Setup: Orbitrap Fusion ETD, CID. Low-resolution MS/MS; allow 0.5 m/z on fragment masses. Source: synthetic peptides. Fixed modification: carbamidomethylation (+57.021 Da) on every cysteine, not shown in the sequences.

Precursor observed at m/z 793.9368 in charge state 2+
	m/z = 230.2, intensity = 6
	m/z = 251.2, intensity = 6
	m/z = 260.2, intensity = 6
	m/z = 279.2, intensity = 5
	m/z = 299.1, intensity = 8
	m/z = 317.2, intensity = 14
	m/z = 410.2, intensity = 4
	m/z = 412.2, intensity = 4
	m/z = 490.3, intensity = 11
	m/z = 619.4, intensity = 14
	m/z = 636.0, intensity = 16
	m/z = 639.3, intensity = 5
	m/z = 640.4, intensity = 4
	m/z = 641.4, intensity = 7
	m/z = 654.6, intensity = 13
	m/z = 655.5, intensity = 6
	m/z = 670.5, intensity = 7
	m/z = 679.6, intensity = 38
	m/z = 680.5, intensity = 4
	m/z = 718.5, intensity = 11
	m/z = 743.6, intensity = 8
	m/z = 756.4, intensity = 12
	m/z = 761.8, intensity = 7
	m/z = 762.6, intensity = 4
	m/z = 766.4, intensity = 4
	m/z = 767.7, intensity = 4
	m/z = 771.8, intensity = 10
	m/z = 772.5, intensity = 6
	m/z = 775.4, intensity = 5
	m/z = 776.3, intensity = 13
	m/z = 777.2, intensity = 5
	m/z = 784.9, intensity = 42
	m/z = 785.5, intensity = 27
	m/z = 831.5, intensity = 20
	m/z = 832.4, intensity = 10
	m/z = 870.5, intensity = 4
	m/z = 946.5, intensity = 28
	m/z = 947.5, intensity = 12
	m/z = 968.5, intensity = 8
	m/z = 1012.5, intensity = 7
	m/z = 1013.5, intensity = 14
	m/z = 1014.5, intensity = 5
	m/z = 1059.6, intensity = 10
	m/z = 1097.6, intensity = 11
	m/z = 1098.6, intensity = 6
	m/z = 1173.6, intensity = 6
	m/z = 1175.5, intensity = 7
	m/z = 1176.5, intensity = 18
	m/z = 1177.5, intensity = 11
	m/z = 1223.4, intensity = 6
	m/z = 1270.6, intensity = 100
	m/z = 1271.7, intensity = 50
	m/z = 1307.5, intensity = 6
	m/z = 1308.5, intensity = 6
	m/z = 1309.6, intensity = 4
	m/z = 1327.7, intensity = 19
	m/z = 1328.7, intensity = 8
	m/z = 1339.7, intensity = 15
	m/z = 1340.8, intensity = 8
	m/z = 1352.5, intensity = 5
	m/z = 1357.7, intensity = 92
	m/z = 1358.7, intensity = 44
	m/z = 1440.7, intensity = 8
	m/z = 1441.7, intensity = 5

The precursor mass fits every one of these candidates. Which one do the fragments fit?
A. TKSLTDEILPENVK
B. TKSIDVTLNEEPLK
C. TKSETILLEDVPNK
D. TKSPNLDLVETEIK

The answer is D, TKSPNLDLVETEIK.

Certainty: very high, 99%
Matched peaks:
m/z 260.2: y2
m/z 490.3: y4
m/z 619.4: y5
m/z 718.5: y6
m/z 831.5: y7
m/z 946.5: y8
m/z 1059.6: y9
m/z 1173.6: y10
m/z 1270.6: y11
m/z 636.0: y11++
m/z 1357.7: y12
m/z 679.6: y12++
m/z 743.6: y13++
m/z 230.2: b2
m/z 317.2: b3
m/z 641.4: b6
m/z 756.4: b7
m/z 968.5: b9
m/z 1097.6: b10
m/z 1327.7: b12
m/z 1440.7: b13
m/z 1339.7: y12-H2O
m/z 299.1: b3-H2O
m/z 784.9: parent-H2O++
m/z 832.4: y7 isotope
m/z 947.5: y8 isotope
m/z 1098.6: b10 isotope
m/z 1271.7: y11 isotope
m/z 1328.7: b12 isotope
m/z 1340.8: y12-H2O isotope
m/z 1358.7: y12 isotope
m/z 1441.7: b13 isotope